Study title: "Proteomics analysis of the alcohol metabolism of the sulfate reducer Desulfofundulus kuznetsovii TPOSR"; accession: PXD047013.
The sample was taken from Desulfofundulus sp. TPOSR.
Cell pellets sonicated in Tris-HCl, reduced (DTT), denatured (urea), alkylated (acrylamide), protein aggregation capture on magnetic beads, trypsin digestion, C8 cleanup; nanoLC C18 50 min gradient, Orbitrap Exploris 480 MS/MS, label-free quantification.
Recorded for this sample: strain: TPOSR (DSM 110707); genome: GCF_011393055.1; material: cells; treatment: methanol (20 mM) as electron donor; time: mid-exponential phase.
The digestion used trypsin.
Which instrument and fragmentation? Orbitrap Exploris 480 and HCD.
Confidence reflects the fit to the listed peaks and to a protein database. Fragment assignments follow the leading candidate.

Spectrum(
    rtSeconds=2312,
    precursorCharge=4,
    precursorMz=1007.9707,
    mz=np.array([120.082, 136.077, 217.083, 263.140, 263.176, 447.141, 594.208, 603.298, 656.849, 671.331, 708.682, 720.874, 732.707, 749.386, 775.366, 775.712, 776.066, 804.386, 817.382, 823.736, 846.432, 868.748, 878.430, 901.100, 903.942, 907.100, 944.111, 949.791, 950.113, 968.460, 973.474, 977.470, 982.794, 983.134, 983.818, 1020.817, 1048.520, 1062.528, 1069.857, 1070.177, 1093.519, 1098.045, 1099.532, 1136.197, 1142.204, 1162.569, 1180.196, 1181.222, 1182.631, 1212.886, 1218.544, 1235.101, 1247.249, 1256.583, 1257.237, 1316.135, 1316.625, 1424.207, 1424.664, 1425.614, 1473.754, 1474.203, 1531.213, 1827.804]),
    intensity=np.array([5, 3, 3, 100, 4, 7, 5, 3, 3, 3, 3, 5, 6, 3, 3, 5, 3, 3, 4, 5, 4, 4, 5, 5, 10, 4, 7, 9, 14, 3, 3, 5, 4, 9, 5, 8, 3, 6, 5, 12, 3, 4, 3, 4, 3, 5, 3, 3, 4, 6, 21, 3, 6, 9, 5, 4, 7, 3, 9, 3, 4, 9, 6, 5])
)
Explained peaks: no assignments
Suggested sequence: no peptide assigned
Measured neutral mass: 4027.854 Da